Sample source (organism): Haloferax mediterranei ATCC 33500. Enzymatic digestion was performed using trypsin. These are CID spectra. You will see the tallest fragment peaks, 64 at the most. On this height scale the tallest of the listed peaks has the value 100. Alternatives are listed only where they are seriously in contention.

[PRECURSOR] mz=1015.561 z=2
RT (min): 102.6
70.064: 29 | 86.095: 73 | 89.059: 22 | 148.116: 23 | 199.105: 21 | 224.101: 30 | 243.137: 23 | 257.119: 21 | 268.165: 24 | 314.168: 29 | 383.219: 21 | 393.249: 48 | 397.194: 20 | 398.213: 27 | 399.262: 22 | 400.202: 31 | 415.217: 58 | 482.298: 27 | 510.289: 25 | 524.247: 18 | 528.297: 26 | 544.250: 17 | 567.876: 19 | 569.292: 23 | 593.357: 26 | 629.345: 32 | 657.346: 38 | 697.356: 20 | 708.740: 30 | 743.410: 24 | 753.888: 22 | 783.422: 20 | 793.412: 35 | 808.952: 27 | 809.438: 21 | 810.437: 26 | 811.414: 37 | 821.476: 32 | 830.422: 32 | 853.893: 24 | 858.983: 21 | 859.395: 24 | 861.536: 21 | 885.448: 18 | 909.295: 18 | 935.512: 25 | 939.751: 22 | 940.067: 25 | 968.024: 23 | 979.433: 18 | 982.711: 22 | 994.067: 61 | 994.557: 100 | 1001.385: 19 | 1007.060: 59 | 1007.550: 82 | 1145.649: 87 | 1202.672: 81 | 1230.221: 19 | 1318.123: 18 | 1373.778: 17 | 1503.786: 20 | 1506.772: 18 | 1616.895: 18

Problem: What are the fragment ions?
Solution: {"393.249": "y3", "593.357": "y5", "821.476": "y7", "935.512": "y8", "1145.649": "y10", "1202.672": "y11", "1373.778": "y12", "858.983": "y15²⁺", "243.137": "b2", "314.168": "b3", "415.217": "b4", "528.297": "b5", "657.346": "b6", "743.410": "y13-NH3²⁺", "510.289": "b5-H2O", "810.437": "b7-H2O", "811.414": "b7-NH3", "1506.772": "b14-H2O", "753.888": "b14-H2O²⁺", "629.345": "a6", "1007.060": "precursor-NH3²⁺", "268.165": "int GPL", "70.064": "P immonium", "86.095": "L/I immonium"}

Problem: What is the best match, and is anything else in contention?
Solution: LEATLEK(+43.01)GPLNIDSIFVK
Match confidence: 90%

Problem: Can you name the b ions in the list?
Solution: b2, b3, b4, b5 and b6.